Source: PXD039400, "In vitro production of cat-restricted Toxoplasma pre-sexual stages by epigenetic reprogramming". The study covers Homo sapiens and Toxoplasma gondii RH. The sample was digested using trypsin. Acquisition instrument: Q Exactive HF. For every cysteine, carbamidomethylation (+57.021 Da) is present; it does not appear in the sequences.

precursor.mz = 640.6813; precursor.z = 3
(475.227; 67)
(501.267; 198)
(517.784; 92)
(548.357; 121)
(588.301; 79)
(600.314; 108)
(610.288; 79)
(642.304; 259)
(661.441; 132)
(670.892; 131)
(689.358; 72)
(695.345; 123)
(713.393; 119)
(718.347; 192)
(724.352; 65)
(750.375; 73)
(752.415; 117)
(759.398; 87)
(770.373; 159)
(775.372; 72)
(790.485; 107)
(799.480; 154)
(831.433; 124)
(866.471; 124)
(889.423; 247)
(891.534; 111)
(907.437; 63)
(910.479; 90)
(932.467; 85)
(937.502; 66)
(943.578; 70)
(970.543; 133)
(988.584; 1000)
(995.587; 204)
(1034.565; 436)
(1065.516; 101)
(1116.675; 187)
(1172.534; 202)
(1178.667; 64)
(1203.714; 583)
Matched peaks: 988.584 y8, 1203.714 y10, 1116.675 y9, 661.441 y5, 670.892 y11^2, 866.471 y14^2, 548.357 y4, 752.415 y12^2, 891.534 y7, 790.485 y6
First choice: TSDIYHSKPTEILFLR [high, 99%]
Molecular formula: C88H138N22O26 | Calculated monoisotopic mass: 1919.0153 Da | Share of listed intensity explained: 40% | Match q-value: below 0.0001 | Organism: Toxoplasma gondii | Order taken from the database: T1-S2, D3-I4, L13-R16